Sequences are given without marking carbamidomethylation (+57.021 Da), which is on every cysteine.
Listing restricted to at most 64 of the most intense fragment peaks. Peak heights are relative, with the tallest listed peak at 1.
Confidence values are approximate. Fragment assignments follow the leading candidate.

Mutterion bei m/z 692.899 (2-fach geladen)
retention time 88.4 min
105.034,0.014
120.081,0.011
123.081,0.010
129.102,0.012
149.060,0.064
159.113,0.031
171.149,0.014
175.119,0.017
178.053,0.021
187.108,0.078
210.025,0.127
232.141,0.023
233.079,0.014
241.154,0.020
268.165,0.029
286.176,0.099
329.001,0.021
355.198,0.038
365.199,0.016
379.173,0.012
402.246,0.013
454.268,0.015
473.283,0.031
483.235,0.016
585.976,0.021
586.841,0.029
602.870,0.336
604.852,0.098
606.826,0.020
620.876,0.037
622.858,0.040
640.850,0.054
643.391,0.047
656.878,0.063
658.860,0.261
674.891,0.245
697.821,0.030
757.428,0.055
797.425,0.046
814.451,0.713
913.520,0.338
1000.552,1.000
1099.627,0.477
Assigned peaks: y1 +R = 175.119 | y2 +G = 232.141 | y4 +AV = 402.246 | y5 +A = 473.283 | y7 +GL = 643.391 | y8 +N = 757.428 | y9 +G = 814.451 | y10 +V = 913.520 | y11 +S = 1000.552 | y12 +V = 1099.627 | b2 +SV = 187.108 | b3 +V = 286.176 | y9-17 = 797.425 | b3-18 = 268.165 | b5-18 = 454.268 | a2 = 159.113
Candidate: SVVVSVGNGLAAVGR
Est. probability: 0.99
Alternatives: none in contention
Chemical formula: C59H105N19O19
Explained intensity: 65%
Cleavages seen: 11 of 14
Protein: Mitochondrial proton/calcium exchanger protein (CHLRE_15g639150v5, A0A2K3CWS2)
Organism: Chlamydomonas reinhardtii
Measured neutral mass: 1383.783 Da
Order not fixed by the main ion series: S1-V2, G9-L10, A12-V13

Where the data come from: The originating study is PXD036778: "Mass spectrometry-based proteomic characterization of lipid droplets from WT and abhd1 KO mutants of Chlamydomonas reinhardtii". Organism(s): Chlamydomonas reinhardtii. Protein digestion was performed with trypsin. MS/MS acquired on Q Exactive HF.